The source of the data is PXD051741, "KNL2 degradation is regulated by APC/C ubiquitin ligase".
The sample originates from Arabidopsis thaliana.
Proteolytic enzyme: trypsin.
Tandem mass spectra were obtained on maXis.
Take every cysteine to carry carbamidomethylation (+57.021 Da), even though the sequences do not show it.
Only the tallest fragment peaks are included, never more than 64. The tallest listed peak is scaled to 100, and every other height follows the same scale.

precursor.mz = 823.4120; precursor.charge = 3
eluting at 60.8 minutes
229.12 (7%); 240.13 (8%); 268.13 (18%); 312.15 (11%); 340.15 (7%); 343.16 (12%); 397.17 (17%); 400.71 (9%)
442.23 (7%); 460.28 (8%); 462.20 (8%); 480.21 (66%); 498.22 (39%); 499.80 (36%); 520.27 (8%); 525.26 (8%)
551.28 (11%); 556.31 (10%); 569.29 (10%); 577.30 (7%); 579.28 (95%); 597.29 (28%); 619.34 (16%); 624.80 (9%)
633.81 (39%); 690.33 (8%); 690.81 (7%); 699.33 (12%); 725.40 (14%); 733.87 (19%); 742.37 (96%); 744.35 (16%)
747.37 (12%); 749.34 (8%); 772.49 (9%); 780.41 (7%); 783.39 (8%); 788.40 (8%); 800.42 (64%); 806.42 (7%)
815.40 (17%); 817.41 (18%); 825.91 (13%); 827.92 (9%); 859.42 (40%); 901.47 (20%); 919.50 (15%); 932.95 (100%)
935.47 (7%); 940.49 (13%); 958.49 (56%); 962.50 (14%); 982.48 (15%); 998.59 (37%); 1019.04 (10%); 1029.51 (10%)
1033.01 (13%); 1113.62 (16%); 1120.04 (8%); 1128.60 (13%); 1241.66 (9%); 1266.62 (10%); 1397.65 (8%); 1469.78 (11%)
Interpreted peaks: 800.42 (y8), 400.71 (y8++), 901.47 (y9), 958.49 (y10), 806.42 (b7), 919.50 (b8), 1266.62 (b11), 633.81 (b11++), 1397.65 (b12), 699.33 (b12++), 783.39 (y8-NH3), 442.23 (y9-H2O++), 940.49 (y10-H2O), 788.40 (b7-H2O), 624.80 (b11-H2O++), 690.33 (b12-H2O++), 690.81 (b12-NH3++), 825.91 (b15-H2O++), 817.41 (precursor-H2O+++), 343.16 (int(GTPS)), 569.29 (int(PSAEAI))
Top hit: NVVHQLDLMTDMLGTPSAEAIGR
Confidence: fairly high
Modified residues: none
Molecular formula: C104H174N30O35S2
Theoretical neutral mass: 2467.2199 Da
Share of listed intensity explained: 28%
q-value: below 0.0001
Precursor neutral mass: 2467.214 Da
Probably co-isolated: IVETIKEEGIELDPELQSILAK, charge 3, m/z 823.12; its peaks: 772.49 (y7), 998.59 (y9), 1113.62 (y10), 1241.66 (b11)